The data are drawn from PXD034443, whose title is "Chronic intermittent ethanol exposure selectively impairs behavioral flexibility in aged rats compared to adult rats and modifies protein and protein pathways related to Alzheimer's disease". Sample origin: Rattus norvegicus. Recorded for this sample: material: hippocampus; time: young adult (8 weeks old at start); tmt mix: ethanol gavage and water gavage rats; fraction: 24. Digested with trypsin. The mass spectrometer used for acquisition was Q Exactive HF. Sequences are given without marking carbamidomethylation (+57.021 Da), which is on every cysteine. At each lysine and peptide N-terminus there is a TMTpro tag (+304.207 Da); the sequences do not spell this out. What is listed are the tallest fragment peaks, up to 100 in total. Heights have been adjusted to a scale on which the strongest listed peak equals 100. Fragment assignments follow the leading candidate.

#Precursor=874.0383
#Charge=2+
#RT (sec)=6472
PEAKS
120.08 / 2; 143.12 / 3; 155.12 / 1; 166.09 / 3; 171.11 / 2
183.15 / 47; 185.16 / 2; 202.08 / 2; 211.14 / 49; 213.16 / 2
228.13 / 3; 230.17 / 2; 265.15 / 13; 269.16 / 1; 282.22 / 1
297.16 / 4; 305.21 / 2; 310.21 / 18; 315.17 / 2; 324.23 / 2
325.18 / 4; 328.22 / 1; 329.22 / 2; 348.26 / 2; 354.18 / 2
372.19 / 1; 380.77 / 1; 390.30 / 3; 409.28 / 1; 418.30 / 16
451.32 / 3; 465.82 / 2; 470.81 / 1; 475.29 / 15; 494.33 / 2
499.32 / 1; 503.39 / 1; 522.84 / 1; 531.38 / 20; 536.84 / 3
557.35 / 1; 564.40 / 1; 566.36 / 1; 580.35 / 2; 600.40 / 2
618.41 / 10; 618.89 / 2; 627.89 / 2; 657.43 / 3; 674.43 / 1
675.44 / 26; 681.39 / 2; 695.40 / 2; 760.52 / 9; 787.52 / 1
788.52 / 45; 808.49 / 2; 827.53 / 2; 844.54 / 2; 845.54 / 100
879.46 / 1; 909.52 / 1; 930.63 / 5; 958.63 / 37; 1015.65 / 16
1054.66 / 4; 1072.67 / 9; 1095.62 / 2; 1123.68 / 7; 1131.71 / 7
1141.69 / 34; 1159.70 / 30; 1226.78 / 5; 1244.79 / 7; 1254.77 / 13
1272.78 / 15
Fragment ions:
ion	m/z
Imm-F	120.08
internal GI-CO	143.12
y1	166.09
internal GI	171.11
internal LP-CO	183.15
internal IV-CO	185.16
internal GGS	202.08
internal LP	211.14
internal IV	213.16
internal GIG	228.13
y2	265.15
whole tag	305.21
internal PIV	310.21
internal SGIG	315.17
internal LPI	324.23
a1	390.30
b1	418.30
y4	475.29
a2	503.39
b2	531.38
b3-H2O	600.40
b3	618.41
b4-H2O	657.43
b4	675.44
a5	760.52
b5	788.52
b6-H2O	827.53
b6	845.54
a7	930.63
b7	958.63
b8	1015.65
b9-H2O	1054.66
b9	1072.67
a10	1131.71
b10-H2O	1141.69
b10	1159.70
a11	1244.79
b11-H2O	1254.77
b11	1272.78
Top hit: LISGIGIGGSLPIVF
Conf.: 0.99
PTMs: only the fixed ones
Chemical formula: C77[13C]7H140N16[15N]2O21
Backbone bonds with an ion: 13 of 14
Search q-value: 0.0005
Observed mass: 1746.062 Da
Residues the ladder does not order: P12-I13